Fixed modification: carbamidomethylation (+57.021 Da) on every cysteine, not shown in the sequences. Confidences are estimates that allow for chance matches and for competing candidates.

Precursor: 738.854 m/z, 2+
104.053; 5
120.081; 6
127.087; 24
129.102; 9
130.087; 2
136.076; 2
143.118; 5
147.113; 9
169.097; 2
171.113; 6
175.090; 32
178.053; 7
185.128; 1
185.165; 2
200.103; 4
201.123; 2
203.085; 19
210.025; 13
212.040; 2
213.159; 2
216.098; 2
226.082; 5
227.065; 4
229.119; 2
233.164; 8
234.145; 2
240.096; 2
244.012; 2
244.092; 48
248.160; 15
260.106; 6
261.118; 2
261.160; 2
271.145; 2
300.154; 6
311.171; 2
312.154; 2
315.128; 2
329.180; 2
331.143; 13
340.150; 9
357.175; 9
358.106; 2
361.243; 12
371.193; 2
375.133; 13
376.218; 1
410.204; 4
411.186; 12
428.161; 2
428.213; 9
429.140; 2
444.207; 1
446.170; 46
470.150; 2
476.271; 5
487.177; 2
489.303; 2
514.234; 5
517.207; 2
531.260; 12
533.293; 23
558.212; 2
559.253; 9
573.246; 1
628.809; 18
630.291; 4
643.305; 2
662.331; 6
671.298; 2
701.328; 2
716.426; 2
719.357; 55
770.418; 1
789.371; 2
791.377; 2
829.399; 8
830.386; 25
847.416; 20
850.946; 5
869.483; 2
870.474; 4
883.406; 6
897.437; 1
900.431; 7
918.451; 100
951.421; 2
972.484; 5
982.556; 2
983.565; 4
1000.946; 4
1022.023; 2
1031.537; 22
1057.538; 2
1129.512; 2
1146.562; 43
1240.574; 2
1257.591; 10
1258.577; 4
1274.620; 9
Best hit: AMQDIAQGEGDLTK
Confidence: 99%
Formula: C60H101N17O24S; Calculated mass: 1475.6926 Da; Matched intensity: 74%; Cleavages seen: 12 of 13; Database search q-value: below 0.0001; Stretches of unproven order: A1-M2
Matched peaks: 918.45 (y9), 719.36 (y7), 244.09 (int(QD)), 446.17 (b4), 1146.56 (y11), 175.09 (a2), 830.39 (y8-NH3), 533.29 (y5), 1031.54 (y10), 847.42 (y8), 203.09 (b2), 628.81 (y12-H2O(2+)), 248.16 (y2), 375.13 (int(MQD)), 331.14 (b3), 361.24 (y3), 531.26 (a5), 1257.59 (y12-NH3), 147.11 (y1), 559.25 (b5), 357.18 (int(QDI)), 1274.62 (y12), 129.10 (y1-H2O), 428.21 (int(QDIA)), 829.40 (y8-H2O), 260.11 (int(MQ)), 662.33 (y6), 300.15 (int(DIA)), 476.27 (y4), 104.05 (imm(M)), 200.10 (int(AQ)), 630.29 (b6), 130.09 (y1-NH3), 201.12 (int(DI-CO)), 315.13 (int(QGE)), 216.10 (int(QD-CO)), 429.14 (b4-NH3), 428.16 (b4-H2O), 229.12 (int(DI)), 185.13 (int(IA))

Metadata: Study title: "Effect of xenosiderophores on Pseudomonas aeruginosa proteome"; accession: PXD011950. The analysed material came from Pseudomonas aeruginosa PAO1. Conditions of this sample: strain: PAO1; material: cell lysate; medium: iron-starvation medium. Cleaved with trypsin. Data were collected on Q Exactive.